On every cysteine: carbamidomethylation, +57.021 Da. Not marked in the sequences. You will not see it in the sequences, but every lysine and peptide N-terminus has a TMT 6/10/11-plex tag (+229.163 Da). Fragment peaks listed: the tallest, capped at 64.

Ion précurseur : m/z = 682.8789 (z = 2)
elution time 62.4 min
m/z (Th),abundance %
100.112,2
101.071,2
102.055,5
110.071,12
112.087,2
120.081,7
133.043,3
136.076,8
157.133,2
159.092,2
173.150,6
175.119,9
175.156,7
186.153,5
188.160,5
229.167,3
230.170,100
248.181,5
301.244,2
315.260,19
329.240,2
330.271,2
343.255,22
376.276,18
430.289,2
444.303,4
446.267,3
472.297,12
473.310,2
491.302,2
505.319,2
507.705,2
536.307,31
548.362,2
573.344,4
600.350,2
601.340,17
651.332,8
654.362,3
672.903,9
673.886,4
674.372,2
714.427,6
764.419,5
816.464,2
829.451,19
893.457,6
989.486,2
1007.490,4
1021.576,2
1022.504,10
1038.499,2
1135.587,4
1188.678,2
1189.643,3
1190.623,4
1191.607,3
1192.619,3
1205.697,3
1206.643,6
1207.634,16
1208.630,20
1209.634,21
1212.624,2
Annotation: 230.170 -> tag ion, 536.307 -> y2, 343.255 -> b1, 829.451 -> b5, 315.260 -> a1, 376.276 -> y1, 601.340 -> b3, 472.297 -> b2, 1022.504 -> y6, 651.332 -> y3, 714.427 -> b4, 893.457 -> y5, 764.419 -> y4, 102.055 -> imm. E, 444.303 -> a2, 573.344 -> a3, 133.043 -> imm. C(cam), 674.372 -> precursor-17^2+, 989.486 -> b6
Possible identities:
- IEEIDCK: 0.99
Chemical formula: C53[13C]8H103N11[15N]2O19S; Calculated monoisotopic mass: 1363.7423 Da; Precursor error: +0.7 ppm; Intensity explained: 58%; Neutral mass: 1363.743 Da; Order taken from the database: none

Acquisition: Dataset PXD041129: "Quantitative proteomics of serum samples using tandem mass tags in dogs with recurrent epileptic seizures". Sample: Canis lupus. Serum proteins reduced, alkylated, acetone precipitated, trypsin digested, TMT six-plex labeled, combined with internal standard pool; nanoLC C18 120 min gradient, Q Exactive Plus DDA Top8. Recorded for this sample: material: serum. The proteins were cleaved with trypsin.